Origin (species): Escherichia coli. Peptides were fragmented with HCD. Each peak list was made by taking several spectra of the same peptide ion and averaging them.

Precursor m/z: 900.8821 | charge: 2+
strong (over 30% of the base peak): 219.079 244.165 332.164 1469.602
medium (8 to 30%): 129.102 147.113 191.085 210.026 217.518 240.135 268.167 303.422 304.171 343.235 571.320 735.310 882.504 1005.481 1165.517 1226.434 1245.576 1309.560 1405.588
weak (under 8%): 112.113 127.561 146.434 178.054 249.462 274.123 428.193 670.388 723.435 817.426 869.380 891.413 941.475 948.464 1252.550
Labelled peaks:
- y1, 147.113
- y2, 244.165
- y3, 343.235
- y5, 571.320
- y6, 670.388
- y7, 817.426
- y8, 948.464
- y9, 1005.481
- y10, 1165.517
- y11, 1252.550
- y12, 1309.560
- y13, 1469.602
- y13++, 735.310
- b2, 219.079
- b3, 332.164
- y1-H2O, 129.102
- y9-CH4SO, 941.475
- y12-CH4SO, 1245.576
- y13-CH4SO, 1405.588
- b3-CH4SO, 268.167
- b4-CH4SO, 428.193
- a2, 191.085
- a3, 304.171
- internal-IC(cam), 274.123
Peptide candidates: {"M(ox)AIC(cam)GSC(cam)GMM(ox)VNNVPK": "85%", "M(ox)AIC(cam)GSC(cam)GM(ox)MVNNVPK": "10%"}
Calculated monoisotopic mass: 1799.7497 Da; Matched intensity: 80%; From protein: Fumarate reductase iron-sulfur subunit (frdB, P0AC47); Protein positions: 60-75; Species: Escherichia coli